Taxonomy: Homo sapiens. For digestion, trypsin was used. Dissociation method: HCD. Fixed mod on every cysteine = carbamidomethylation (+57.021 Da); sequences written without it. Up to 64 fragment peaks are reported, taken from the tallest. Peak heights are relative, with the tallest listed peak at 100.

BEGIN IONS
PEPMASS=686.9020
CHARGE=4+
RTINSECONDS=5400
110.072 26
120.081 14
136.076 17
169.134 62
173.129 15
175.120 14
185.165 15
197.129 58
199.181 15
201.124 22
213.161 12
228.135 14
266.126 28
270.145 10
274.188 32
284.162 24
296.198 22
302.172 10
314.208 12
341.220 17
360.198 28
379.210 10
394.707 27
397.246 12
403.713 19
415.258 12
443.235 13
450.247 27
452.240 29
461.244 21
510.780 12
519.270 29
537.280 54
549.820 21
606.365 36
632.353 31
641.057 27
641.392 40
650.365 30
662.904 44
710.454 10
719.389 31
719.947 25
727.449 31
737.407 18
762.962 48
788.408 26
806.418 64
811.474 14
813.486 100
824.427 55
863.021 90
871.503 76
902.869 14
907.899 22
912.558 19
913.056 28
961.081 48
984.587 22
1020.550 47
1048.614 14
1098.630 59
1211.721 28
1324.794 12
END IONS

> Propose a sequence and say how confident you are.
1) HQLASISSPVVTSLLINLGSPVKEVR (firm)

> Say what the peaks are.
imm. H (110.072), internal-PV-CO (169.134), internal-SI-CO (173.129), y1 (175.120), internal-PV (197.129), internal-SI (201.124), internal-IN (228.135), b2 (266.126), y2 (274.188), internal-SPV (284.162), internal-PVV (296.198), internal-TSL (302.172), internal-SLL (314.208), internal-LIN (341.220), b7-H2O++ (360.198), b3 (379.210), internal-PVVT (397.246), b8-H2O++ (403.713), internal-TSLL (415.258), b4 (450.247), b9-H2O++ (452.240), b9++ (461.244), b10++ (510.780), b5-H2O (519.270), b5 (537.280), y10++ (549.820), y11++ (606.365), b6-H2O (632.353), y18+++ (641.057), y18+++ M+1 (641.392), b6 (650.365), y12++ (662.904), b7-H2O (719.389), y6 (727.449), y14++ (762.962), b8-H2O (806.418), y15++ (813.486), b8 (824.427), y16++ (863.021), y8 (871.503), y17++ (912.558), y17++ M+1 (913.056), y18++ (961.081), y9 (984.587), b10 (1020.550), y10 (1098.630), y11 (1211.721), y12 (1324.794)

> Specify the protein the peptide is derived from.
HEAT repeat-containing protein 1 (HEATR1, Q9H583), residues 910 to 935.